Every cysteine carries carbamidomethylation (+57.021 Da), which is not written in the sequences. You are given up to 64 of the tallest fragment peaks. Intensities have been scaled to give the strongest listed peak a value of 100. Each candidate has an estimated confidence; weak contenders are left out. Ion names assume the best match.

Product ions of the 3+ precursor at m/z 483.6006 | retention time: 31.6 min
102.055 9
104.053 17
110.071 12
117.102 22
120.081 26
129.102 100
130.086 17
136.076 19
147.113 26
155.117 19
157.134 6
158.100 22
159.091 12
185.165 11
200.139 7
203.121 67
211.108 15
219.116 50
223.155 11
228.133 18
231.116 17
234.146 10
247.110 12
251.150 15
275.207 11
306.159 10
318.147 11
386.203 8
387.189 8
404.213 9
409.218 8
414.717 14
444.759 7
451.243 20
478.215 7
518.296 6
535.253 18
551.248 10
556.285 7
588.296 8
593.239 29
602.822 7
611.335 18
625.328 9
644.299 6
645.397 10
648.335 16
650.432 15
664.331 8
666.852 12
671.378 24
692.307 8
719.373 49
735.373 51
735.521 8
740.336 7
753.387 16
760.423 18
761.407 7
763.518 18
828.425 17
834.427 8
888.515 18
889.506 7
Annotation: 147.11 is y1; 275.21 is y2; 645.40 is y6; 760.42 is y7; 888.52 is y8; 444.76 is y8^2; 518.30 is y9^2; 611.34 is y10^2; 228.13 is b2; 129.10 is y1-18; 130.09 is y1-17; 602.82 is y10-17^2; 666.85 is y11-17^2; 211.11 is b2-17; 671.38 is b5-18; 200.14 is a2; 102.06 is immonium E; 120.08 is immonium F; 159.09 is immonium W
What it could be:
1. VQWFKDGAEIKK (firm, 99%)
Elemental formula: C68H105N17O18; Intensity explained: 33%; Bond coverage: 7 of 11; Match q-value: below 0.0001; From protein: Titin (Ttn, A2ASS6); Taxon: Mus musculus; Neutral mass: 1447.780 Da; Order not fixed by the main ion series: V1-Q2, G7-I10
Likely also present: M(ox)VALMQEK, 2+, precursor 483.24. Ions: 247.11 is b2; 318.15 is b3; 404.21 is y3; 535.25 is y4; 648.34 is y5; 719.37 is y6

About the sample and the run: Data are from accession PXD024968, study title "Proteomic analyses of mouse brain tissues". The specimen is from Mus musculus. The proteins were cleaved with trypsin. Mass spectrometer Q Exactive HF, fragmentation HCD.